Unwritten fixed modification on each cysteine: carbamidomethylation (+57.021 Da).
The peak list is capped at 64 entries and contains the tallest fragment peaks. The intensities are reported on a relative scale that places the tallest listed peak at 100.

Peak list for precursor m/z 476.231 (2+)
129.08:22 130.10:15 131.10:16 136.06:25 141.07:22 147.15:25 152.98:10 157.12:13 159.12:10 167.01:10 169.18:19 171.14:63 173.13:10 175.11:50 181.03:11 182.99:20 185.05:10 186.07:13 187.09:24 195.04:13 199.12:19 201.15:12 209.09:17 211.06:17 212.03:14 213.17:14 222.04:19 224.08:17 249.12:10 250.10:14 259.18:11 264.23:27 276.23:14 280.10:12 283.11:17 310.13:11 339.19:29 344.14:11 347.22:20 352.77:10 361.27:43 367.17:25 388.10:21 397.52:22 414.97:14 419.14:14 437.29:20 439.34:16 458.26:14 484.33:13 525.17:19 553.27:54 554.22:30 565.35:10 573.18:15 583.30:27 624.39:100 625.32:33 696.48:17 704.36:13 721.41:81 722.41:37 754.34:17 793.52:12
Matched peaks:
mz,ion
175.11,y1
276.23,y2
439.34,y3
553.27,y4
624.39,y5
721.41,y6
361.27,y6^2+
157.12,y1-18
259.18,y2-17
213.17,b2-18
310.13,b3-18
136.06,immonium Y
625.32,y5 isotope
722.41,y6 isotope
Best candidate: [Acetyl]-STPANYTR
Assignment confidence: firm, 99%
Modifications: acetylation on the N-terminus | Monoisotopic mass: 950.4458 Da | Stretches of unproven order: S1-T2

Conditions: Species listed for the study: Saccharomyces cerevisiae and Caenorhabditis elegans. Sample conditions: strain: BY4741 pdr5 deletion; material: whole-cell lysate; medium: SC-Ura with 2% galactose; time: 6 h galactose induction. MS/MS acquired on Orbitrap Fusion Lumos. MS2 resolution: low (0.5 m/z tolerance).